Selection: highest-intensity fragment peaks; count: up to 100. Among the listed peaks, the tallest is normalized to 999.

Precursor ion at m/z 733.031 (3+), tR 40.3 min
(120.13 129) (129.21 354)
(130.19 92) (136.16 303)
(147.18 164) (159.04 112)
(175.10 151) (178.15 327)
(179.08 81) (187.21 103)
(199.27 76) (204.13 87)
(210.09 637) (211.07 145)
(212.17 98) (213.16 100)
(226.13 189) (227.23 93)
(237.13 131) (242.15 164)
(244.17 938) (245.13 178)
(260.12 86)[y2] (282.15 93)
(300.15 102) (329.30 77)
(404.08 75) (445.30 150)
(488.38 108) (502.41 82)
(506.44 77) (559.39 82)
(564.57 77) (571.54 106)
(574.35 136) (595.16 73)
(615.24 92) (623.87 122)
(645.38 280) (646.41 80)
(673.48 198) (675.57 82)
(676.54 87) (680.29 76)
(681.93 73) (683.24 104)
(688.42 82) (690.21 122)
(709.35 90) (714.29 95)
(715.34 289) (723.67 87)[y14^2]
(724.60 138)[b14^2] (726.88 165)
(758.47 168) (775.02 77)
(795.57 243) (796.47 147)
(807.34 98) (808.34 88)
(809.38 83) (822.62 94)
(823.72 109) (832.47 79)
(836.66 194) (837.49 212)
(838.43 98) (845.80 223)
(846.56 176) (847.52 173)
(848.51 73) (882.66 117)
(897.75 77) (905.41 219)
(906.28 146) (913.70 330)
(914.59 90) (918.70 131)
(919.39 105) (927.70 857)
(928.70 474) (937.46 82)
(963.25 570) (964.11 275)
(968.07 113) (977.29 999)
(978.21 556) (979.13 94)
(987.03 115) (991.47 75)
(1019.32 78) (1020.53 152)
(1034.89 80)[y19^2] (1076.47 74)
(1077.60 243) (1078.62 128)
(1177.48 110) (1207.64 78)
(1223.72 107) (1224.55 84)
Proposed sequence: KAEDC[Carbamidomethyl]FRAAALASGC[Carbamidomethyl]TVEIK (confidence 70%)
Precursor neutral mass: 2196.071 Da

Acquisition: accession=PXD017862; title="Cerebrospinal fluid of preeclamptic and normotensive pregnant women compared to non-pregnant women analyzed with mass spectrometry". Organism(s): Homo sapiens. Recorded for this sample: material: cerebrospinal fluid; clinical group: preeclampsia. Digestion was done with trypsin. Analysis was carried out on Orbitrap Fusion Lumos. Fragment tolerance: 0.5 m/z.